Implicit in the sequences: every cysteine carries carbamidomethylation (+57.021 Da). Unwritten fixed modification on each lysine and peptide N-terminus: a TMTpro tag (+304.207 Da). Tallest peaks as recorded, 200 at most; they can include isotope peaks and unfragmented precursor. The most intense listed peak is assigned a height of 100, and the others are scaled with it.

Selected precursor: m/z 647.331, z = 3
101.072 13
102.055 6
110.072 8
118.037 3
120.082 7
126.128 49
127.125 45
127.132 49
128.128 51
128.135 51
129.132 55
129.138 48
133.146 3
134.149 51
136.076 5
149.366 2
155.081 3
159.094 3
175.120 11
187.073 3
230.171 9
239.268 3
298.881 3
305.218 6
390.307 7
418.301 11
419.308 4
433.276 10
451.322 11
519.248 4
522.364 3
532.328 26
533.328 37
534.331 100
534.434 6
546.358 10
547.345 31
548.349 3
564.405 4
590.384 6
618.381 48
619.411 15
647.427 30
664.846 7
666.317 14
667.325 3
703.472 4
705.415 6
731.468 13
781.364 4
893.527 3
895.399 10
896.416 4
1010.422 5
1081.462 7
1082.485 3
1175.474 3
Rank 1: IEALQADNDFTNER (confident, 99%)
PTMs: only the fixed ones; Elemental formula: C76[13C]7H131N21[15N]2O30; Calculated monoisotopic mass: 1938.9608 Da; Backbone bonds with an ion: 9 of 13; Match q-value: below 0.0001; Neutral mass: 1938.971 Da; Residues the ladder does not order: N8-D9, F10-E13
Peak labels:
* 175.120 = y1
* 666.317 = y5
* 895.399 = y7
* 1010.422 = y8
* 1081.462 = y9
* 418.301 = b1
* 547.345 = b2
* 618.381 = b3
* 731.468 = b4
* 390.307 = a1
* 590.384 = a3
* 703.472 = a4
* 101.072 = immonium Q
* 102.055 = immonium E
* 120.082 = immonium F
* 305.218 = whole tag
* 126.128 = tag reporter
* 127.125 = tag reporter
* 127.132 = tag reporter
* 128.128 = tag reporter
* 128.135 = tag reporter
* 129.132 = tag reporter
* 129.138 = tag reporter
* 133.146 = tag reporter
* 134.149 = tag reporter
* 419.308 = b1+i
* 548.349 = b2+i
* 667.325 = y5+i

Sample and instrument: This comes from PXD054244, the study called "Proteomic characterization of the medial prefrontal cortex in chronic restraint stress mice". Sample from Mus musculus. Sample conditions: material: medial prefrontal cortex. The protease used was trypsin. Instrument used: Orbitrap Fusion Lumos.